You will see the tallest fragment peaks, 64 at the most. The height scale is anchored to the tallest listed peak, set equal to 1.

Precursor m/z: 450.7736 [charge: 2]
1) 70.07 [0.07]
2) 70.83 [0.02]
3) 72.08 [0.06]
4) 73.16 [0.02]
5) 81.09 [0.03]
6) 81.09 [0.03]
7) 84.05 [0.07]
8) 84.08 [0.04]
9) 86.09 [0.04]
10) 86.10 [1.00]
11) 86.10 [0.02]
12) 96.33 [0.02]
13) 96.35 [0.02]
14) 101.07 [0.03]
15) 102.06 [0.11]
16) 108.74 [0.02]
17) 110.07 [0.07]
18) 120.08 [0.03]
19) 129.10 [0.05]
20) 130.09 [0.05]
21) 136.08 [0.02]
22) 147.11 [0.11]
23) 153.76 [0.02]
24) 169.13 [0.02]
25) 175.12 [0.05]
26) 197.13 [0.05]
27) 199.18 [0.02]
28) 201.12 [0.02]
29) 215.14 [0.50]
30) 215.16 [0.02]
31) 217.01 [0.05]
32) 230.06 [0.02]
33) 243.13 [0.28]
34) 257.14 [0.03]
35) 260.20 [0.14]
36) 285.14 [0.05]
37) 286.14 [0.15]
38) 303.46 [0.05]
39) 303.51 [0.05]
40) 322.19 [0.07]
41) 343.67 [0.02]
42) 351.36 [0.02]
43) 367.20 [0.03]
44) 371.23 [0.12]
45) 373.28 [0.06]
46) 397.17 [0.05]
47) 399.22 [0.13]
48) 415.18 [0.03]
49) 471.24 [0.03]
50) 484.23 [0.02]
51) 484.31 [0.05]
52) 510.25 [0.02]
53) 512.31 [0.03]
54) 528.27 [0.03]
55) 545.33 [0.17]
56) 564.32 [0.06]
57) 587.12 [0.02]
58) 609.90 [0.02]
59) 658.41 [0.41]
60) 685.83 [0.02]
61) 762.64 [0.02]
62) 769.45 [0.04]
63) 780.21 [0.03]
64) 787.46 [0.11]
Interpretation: LEIGDIIK
Confidence: 99%
Competing matches: n/a
Molecular formula: C41H73N9O13; Calculated mass: 899.5328 Da; Precursor error: -0.2 ppm; Explained intensity: 69%; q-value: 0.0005; Observed mass: 899.533 Da; Order not shown by the fragments: G4-D5
Identified fragments:
1) 70.07 [0.07] = unassigned
2) 70.83 [0.02] = unassigned
3) 72.08 [0.06] = unassigned
4) 73.16 [0.02] = unassigned
5) 81.09 [0.03] = unassigned
6) 81.09 [0.03] = unassigned
7) 84.05 [0.07] = immonium E-H2O
8) 84.08 [0.04] = immonium K-NH3
9) 86.09 [0.04] = unassigned
10) 86.10 [1.00] = immonium L/I
11) 86.10 [0.02] = unassigned
12) 96.33 [0.02] = unassigned
13) 96.35 [0.02] = unassigned
14) 101.07 [0.03] = unassigned
15) 102.06 [0.11] = immonium E
16) 108.74 [0.02] = unassigned
17) 110.07 [0.07] = unassigned
18) 120.08 [0.03] = unassigned
19) 129.10 [0.05] = y1-H2O
20) 130.09 [0.05] = y1-NH3
21) 136.08 [0.02] = unassigned
22) 147.11 [0.11] = y1
23) 153.76 [0.02] = unassigned
24) 169.13 [0.02] = unassigned
25) 175.12 [0.05] = unassigned
26) 197.13 [0.05] = unassigned
27) 199.18 [0.02] = unassigned
28) 201.12 [0.02] = unassigned
29) 215.14 [0.50] = a2
30) 215.16 [0.02] = unassigned
31) 217.01 [0.05] = unassigned
32) 230.06 [0.02] = unassigned
33) 243.13 [0.28] = b2
34) 257.14 [0.03] = unassigned
35) 260.20 [0.14] = y2
36) 285.14 [0.05] = unassigned
37) 286.14 [0.15] = internal-IGD
38) 303.46 [0.05] = unassigned
39) 303.51 [0.05] = unassigned
40) 322.19 [0.07] = unassigned
41) 343.67 [0.02] = unassigned
42) 351.36 [0.02] = unassigned
43) 367.20 [0.03] = unassigned
44) 371.23 [0.12] = unassigned
45) 373.28 [0.06] = y3
46) 397.17 [0.05] = unassigned
47) 399.22 [0.13] = internal-IGDI
48) 415.18 [0.03] = internal-EIGD
49) 471.24 [0.03] = unassigned
50) 484.23 [0.02] = unassigned
51) 484.31 [0.05] = unassigned
52) 510.25 [0.02] = unassigned
53) 512.31 [0.03] = unassigned
54) 528.27 [0.03] = b5
55) 545.33 [0.17] = y5
56) 564.32 [0.06] = unassigned
57) 587.12 [0.02] = unassigned
58) 609.90 [0.02] = unassigned
59) 658.41 [0.41] = y6
60) 685.83 [0.02] = unassigned
61) 762.64 [0.02] = unassigned
62) 769.45 [0.04] = y7-H2O
63) 780.21 [0.03] = unassigned
64) 787.46 [0.11] = y7

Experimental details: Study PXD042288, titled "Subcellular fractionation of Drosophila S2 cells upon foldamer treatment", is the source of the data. Sample species: Drosophila melanogaster. The study examines how synthetic foldamers that mimic double-stranded DNA affect the chromatin-bound proteome, with a focus on interference with the origin recognition complex. Drosophila cells were grown with 10 µM foldamer or without foldamer for 48 h, then separated into subcellular fractions for proteomic comparison. Recorded for this sample: material: cultured cells; medium: Schneider's Drosophila medium; time: 48 h. Digestion enzyme: trypsin. Spectra were acquired by HCD fragmentation; the instrument was Q Exactive HF.